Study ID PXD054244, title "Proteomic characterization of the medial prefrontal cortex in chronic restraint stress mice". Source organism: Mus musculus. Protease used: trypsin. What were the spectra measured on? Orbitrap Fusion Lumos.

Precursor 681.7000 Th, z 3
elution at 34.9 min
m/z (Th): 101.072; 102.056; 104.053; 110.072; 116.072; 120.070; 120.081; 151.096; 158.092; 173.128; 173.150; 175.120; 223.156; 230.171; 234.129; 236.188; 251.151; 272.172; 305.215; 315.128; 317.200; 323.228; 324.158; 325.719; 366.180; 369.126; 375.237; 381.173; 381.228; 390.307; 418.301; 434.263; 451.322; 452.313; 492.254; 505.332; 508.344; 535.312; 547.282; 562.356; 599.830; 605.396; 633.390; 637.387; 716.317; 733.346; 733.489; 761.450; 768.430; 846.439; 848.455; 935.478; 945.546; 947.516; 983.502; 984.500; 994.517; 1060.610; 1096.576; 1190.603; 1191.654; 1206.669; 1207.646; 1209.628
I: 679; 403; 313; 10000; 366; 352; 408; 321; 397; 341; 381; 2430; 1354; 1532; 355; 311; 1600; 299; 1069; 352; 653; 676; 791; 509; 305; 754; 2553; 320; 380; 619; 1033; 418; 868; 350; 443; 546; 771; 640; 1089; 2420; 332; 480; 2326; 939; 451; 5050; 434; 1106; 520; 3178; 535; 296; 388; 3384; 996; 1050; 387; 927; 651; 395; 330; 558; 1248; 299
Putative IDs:
* [TMTpro]-LSGAQADLHIGEGDSIR 99%
PTMs: a TMTpro tag on the N-terminus
Precursor mass error: +3.2 ppm
Matched intensity: 71%
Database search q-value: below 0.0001
Source protein: Persulfide dioxygenase ETHE1, mitochondrial (Ethe1, Q9DCM0)
Organism: Mus musculus
Interpreted peaks: 110.07 is Imm-H; 733.35 is y7+; 947.52 is b7+; 846.44 is y8+; 375.24 is y3+; 175.12 is y1+; 562.36 is b3+; 633.39 is b4+; 251.15 is int(LH); 223.16 is int(LH-CO); 761.45 is b5+; 547.28 is y5+; 305.22 is cleaved tag; 984.50 is y9+ 13C; 418.30 is b1+; 983.50 is y9+; 1060.61 is b8+; 101.07 is Imm-Q; 1096.58 is y10+; 390.31 is a1+; 505.33 is b2+; 605.40 is a4+; 716.32 is y7-NH3+; 492.25 is y9++; 102.06 is Imm-E; 158.09 is y1-NH3+; 366.18 is int(DLH)